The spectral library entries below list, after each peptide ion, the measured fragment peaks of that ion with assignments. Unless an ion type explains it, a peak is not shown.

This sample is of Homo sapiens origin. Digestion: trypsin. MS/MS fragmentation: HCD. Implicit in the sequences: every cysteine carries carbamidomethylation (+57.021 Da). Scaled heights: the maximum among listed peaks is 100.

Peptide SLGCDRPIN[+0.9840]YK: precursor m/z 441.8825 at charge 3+
129.10 / 12.3 "y1-H2O"
130.09 / 7.2 "y1-NH3"
136.08 / 14.5 "immonium Y"
147.11 / 11.5 "y1"
173.13 / 100.0 "a2"
201.12 / 9.9 "b2"
258.14 / 1.2 "b3"
292.16 / 1.7 "y2-H2O"
310.17 / 10.1 "y2"
407.19 / 1.4 "y3-H2O"
533.76 / 4.3 "y8(2+)"
553.26 / 2.2 "y9-H2O(2+)"
553.75 / 5.7 "y9-NH3(2+)"
562.26 / 76.3 "y9(2+)"
618.80 / 4.9 "y10(2+)"
786.36 / 1.6 "b7"
888.45 / 1.4 "y7-H2O"
Probability: 95%

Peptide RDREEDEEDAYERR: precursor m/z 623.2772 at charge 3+
136.08 / 6.5 "immonium Y"
157.11 / 2.6 "y1-H2O"
166.11 / 3.0 "y2(2+)"
175.12 / 28.0 "y1"
272.14 / 6.5 "b2"
331.22 / 3.9 "y2"
343.66 / 1.4 "b5(2+)"
347.68 / 12.4 "y5(2+)"
392.17 / 2.6 "b6-H2O(2+)"
401.18 / 14.0 "b6(2+)"
405.20 / 3.0 "y6(2+)"
465.70 / 3.0 "b7(2+)"
525.24 / 2.8 "y8-H2O(2+)"
530.22 / 3.0 "b8(2+)"
534.24 / 10.0 "y8(2+)"
571.24 / 13.8 "y13(3+)"
578.73 / 5.0 "b9-H2O(2+)"
587.74 / 12.6 "b9(2+)"
606.30 / 1.4 "y4-NH3"
617.27 / 80.6 "precursor-H2O(3+)"
617.60 / 100.0 "precursor-NH3(3+)"
694.37 / 5.5 "y5"
720.79 / 2.6 "y11(2+)"
769.31 / 6.9 "b12(2+)"
783.34 / 1.4 "b6-H2O"
784.32 / 2.6 "b6-NH3"
798.84 / 3.1 "y12(2+)"
801.35 / 3.1 "b6"
838.35 / 4.2 "b13-H2O(2+)"
838.84 / 6.4 "b13-NH3(2+)"
847.35 / 7.9 "b13(2+)"
856.36 / 2.6 "y13(2+)"
1067.47 / 1.4 "y8"
Probability: 99%

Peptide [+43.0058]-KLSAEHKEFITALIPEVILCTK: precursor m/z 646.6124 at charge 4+
199.11 / 32.5 "int(PE-CO)"
227.10 / 65.6 "int(PE)"
248.16 / 10.7 "y2"
326.17 / 27.2 "int(PEV)"
408.19 / 30.5 "y3"
480.26 / 100.0 "y8(2+)"
518.29 / 7.2 "int(KEFI)"
521.27 / 41.0 "y4"
557.29 / 26.7 "b9(2+)"
613.83 / 15.6 "b10(2+)"
634.36 / 59.3 "y5"
655.34 / 26.0 "b11-H2O(2+)"
664.36 / 28.5 "b11(2+)"
690.87 / 56.0 "b12-H2O(2+)"
691.36 / 64.1 "b12-H2O(2+) isotope"
699.87 / 77.3 "b12(2+)"
733.42 / 48.9 "y6"
747.90 / 14.9 "b13-NH3(2+)"
756.41 / 28.2 "b13(2+)"
862.46 / 29.2 "y7"
959.52 / 95.2 "y8"
Probability: 99%

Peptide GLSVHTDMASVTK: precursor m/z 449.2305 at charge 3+
104.05 / 4.5 "immonium M"
110.07 / 66.7 "immonium H"
129.10 / 100.0 "y1-H2O"
130.09 / 32.7 "y1-NH3"
143.12 / 96.5 "a2"
147.11 / 31.6 "y1"
159.11 / 18.4 "int(SV-CO)"
169.10 / 5.4 "int(SV-H2O)"
171.11 / 9.4 "b2"
173.13 / 4.6 "int(LS-CO)"
183.11 / 4.4 "int(LS-H2O)"
187.11 / 4.8 "int(SV)"
201.12 / 18.8 "int(LS)"
230.15 / 9.0 "a3"
237.14 / 3.7 "int(VH)"
239.11 / 9.2 "int(HT)"
240.14 / 4.9 "b3-H2O"
248.16 / 23.3 "y2"
306.16 / 14.8 "int(SVH-H2O)"
324.17 / 8.7 "int(SVH)"
347.23 / 4.2 "y3"
354.14 / 5.7 "int(HTD)"
486.24 / 13.0 "y9-H2O(2+)"
495.24 / 11.5 "y9(2+)"
505.30 / 4.7 "y5"
636.34 / 5.9 "y6"
751.37 / 7.4 "y7"
852.41 / 13.7 "y8"
989.47 / 3.2 "y9"
Probability: 99%

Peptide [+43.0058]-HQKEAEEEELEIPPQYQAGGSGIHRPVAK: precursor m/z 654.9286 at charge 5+
226.12 / 5.0 "int(PQ)"
241.08 / 14.4 "int(EE-H2O)"
243.13 / 22.7 "int(EL)"
259.09 / 17.7 "int(EE)"
323.17 / 12.5 "int(PPQ)"
372.17 / 6.3 "int(EEL)"
512.72 / 6.1 "b8(2+)"
539.81 / 16.7 "y11(2+)"
555.96 / 4.8 "y16(3+)"
570.37 / 6.6 "y5"
575.33 / 34.4 "y12(2+)"
577.24 / 11.5 "b9(2+)"
588.32 / 100.0 "y17(3+)"
614.29 / 11.5 "int(PPQYQ)"
637.30 / 13.4 "b5"
639.35 / 12.8 "y13(2+)"
707.43 / 5.0 "y6"
720.88 / 18.1 "y14(2+)"
721.39 / 18.9 "y14(2+) isotope"
766.35 / 33.0 "b6"
833.44 / 31.7 "y16(2+)"
881.97 / 58.1 "y17(2+)"
895.39 / 22.7 "b7"
1024.44 / 18.4 "b8"
1078.61 / 4.7 "y11"
1153.47 / 28.5 "b9"
Probability: 98%